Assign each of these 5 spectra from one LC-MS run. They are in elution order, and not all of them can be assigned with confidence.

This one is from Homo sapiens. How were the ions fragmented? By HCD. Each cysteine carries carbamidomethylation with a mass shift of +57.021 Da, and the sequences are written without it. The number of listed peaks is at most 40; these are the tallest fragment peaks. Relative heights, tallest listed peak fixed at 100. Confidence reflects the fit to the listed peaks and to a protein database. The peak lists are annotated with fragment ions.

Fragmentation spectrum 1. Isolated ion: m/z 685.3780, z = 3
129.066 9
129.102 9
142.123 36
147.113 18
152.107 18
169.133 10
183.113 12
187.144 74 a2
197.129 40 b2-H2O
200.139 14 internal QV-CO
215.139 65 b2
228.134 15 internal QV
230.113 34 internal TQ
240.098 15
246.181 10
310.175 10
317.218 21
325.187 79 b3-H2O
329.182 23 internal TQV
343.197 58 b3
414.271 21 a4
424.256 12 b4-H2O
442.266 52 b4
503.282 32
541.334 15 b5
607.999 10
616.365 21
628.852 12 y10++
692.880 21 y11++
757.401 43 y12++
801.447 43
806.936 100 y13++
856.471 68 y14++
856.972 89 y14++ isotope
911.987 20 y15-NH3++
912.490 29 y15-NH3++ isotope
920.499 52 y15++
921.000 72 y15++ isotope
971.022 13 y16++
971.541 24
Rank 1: LTQVVEQERQ[Deamidated]ERQALLL
Confidence in the match: 50%
Competing matches: LTQVVEQERQERQ[Deamidated]ALLL (confidence 45%)
Localization is not certain.
Precursor neutral mass: 2053.112 Da

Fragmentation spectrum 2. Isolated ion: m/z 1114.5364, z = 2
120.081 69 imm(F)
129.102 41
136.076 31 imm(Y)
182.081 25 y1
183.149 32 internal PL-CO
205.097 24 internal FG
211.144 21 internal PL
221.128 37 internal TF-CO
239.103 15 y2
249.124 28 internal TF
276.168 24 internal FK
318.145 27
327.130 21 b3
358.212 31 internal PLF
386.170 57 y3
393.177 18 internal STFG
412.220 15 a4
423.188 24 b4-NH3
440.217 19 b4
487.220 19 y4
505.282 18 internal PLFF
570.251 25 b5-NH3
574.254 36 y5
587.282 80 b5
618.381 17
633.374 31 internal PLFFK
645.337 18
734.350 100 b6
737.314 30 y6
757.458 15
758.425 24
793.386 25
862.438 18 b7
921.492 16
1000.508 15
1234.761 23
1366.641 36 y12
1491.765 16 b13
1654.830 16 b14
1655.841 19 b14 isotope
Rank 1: NDPLFFKPGSQFLYSTFGY
Confidence in the match: 99%
Molecular formula: C109H146N22O29; Precursor mass error: -2.0 ppm; Precursor neutral mass: 2227.058 Da; Order taken from the database: N1-P3, P8-L13

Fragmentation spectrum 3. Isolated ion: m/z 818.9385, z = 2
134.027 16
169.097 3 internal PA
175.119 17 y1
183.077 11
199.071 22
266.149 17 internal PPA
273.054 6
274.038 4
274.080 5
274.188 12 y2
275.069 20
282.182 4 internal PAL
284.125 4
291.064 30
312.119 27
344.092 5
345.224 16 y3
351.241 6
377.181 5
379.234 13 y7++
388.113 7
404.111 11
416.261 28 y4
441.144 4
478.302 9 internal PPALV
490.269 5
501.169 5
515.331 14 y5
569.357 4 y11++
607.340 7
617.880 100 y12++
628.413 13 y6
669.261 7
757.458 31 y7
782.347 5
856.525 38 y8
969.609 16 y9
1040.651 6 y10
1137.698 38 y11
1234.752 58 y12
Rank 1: [Acetyl]-ACEPPALVELVAAVR
Confidence in the match: 99%
Molecular formula: C72H121N19O22S; Precursor mass error: -1.8 ppm; Precursor neutral mass: 1635.862 Da; Order taken from the database: A1-E3

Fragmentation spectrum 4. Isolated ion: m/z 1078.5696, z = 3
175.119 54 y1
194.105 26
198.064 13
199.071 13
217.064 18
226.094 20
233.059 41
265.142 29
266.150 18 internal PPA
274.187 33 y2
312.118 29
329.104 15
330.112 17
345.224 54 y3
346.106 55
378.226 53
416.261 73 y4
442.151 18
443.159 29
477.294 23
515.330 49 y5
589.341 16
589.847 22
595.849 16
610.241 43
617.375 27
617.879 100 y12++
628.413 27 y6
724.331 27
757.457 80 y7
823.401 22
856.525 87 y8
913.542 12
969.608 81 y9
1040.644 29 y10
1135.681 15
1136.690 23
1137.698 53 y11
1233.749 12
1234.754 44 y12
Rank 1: [Carbamyl]-PHGPCVAPTPPVRVMACEPPALVELVAAVR
Confidence in the match: 90%
Molecular formula: C142H233N41O39S3; Precursor mass error: +6.1 ppm; Precursor neutral mass: 3232.687 Da; Order taken from the database: P1-E18

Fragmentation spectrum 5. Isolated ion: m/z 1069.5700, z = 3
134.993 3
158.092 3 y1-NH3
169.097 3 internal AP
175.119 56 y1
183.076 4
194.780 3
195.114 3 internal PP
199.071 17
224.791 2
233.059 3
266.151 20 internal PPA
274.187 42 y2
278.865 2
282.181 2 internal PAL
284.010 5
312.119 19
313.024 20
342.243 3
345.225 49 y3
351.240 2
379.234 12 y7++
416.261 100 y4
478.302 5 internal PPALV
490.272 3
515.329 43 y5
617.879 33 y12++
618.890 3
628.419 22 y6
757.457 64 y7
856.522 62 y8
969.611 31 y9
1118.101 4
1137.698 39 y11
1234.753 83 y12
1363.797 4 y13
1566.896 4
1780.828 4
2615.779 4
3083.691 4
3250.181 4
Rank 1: PHGPCVAPTPPVRVM[Oxidation]ACEPPALVELVAAVR
Confidence in the match: 90%
Molecular formula: C141H232N40O39S3; Precursor mass error: +9.9 ppm; Precursor neutral mass: 3205.688 Da; Order taken from the database: P1-C17, P20-A21